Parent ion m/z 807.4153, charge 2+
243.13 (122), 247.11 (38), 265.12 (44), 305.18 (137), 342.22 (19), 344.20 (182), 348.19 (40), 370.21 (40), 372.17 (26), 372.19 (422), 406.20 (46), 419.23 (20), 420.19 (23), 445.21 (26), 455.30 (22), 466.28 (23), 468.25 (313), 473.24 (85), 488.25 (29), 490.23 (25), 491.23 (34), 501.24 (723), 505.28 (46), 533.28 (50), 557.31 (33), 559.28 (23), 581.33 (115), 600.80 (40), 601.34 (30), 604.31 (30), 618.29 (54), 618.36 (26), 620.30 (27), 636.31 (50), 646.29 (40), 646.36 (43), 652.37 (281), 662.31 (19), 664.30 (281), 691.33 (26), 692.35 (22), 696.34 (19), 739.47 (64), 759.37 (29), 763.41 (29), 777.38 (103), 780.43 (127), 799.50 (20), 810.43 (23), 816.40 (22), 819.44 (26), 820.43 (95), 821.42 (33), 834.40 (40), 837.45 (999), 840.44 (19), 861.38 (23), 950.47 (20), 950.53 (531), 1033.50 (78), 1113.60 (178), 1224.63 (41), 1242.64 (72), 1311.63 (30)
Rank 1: [-17.0265]-QFIEYLGQALYASK
Match confidence: confident
Could also be: -
Chemical formula: C77H112N16O22
Precursor error: +1.4 ppm
Explained intensity: 83%
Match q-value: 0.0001
Neutral mass: 1612.816 Da
Residues whose order the peaks leave open: Q1-I3, A12-K14
Peak annotations:
305.18  y3+
468.25  y4+
581.33  y5+
652.37  y6+
780.43  y7+
837.45  y8+
419.23  y8++
950.53  y9+
1113.60  y10+
557.31  y10++
1242.64  y11+
372.19  b3+
501.24  b4+
664.30  b5+
777.38  b6+
834.40  b7+
1033.50  b9+
763.41  y7-NH3+
819.44  y8-H2O+
820.43  y8-NH3+
1224.63  y11-H2O+
646.29  b5-H2O+
759.37  b6-H2O+
816.40  b7-H2O+
344.20  a3+
473.24  a4+
243.13  internal IE
348.19  internal ALY
370.21  internal LGQA
406.20  internal IEY

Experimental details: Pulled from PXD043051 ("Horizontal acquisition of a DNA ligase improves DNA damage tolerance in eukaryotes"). organism=Adineta vaga. Experimental condition: material: whole animal soluble protein extract. The digesting enzyme was trypsin. Instrument used: timsTOF Pro.